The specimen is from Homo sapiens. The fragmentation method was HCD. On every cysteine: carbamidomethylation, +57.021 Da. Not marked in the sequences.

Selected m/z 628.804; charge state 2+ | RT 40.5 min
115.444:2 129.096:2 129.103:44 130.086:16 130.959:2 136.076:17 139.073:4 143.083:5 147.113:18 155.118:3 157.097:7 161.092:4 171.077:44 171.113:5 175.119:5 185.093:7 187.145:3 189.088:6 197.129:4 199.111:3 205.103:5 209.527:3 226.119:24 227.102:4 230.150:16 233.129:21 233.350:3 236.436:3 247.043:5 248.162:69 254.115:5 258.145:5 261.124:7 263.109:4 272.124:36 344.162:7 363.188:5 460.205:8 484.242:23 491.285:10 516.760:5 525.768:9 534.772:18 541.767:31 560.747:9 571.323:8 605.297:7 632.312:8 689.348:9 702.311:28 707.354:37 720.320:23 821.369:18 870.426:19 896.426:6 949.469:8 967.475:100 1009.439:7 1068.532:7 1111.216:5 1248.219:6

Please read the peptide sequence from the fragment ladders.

Precursor record: m/z 628.804 | charge 2+ | neutral mass 1255.593 Da.

y series | from C-terminus | start H2O + H+ (19.018):
y1 147.113: +128.095 = K
y2 248.162: +101.049 = T
y3 363.188: +115.026 = D
y4 491.285: +128.097 = K
y6 707.354: +216.069 = possibly D + T, or E + S (order not shown)
y7 870.426: +163.072 = Y
y8 967.475: +97.049 = P
y9 1068.532: +101.057 = T
MH+ - last y ion: 188.07 = possibly G + M, or S + T (order not shown)

b-ion ladder, read starting at the N-terminus, from a single proton (1.007):
b2 189.088: +188.081 = possibly G + M, or S + T (order not shown)
b? 1009.439: +820.351 = an unresolved gap
From: last b ion; to: whole peptide (MH+ - H2O); difference: 229.15 = possibly K + T (order not shown)

Result: {188.081}TPY{216.069}KDTK, incomplete where a mass is shown.

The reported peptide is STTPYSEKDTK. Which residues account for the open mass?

ST accounts for the 188.081 gap (calc. 188.080).
SE accounts for the 216.069 gap (calc. 216.075).
Peptide mass: 1255.593 Da (calculated).

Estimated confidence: very strong
Annotated peaks:
147.11: y1
248.16: y2
363.19: y3
491.29: y4
707.35: y6
870.43: y7
967.48: y8
484.24: y8^2+
1068.53: y9
534.77: y9^2+
189.09: b2
1009.44: b9
129.10: y1-H2O
130.09: y1-NH3
230.15: y2-H2O
689.35: y6-H2O
949.47: y8-H2O
525.77: y9-H2O^2+
171.08: b2-H2O
272.12: b3-H2O
161.09: a2
233.13: PY-CO internal
258.15: EK internal
261.12: PY internal
460.21: SEKD internal
605.30: PYSEK internal
720.32: PYSEKD internal
136.08: immonium Y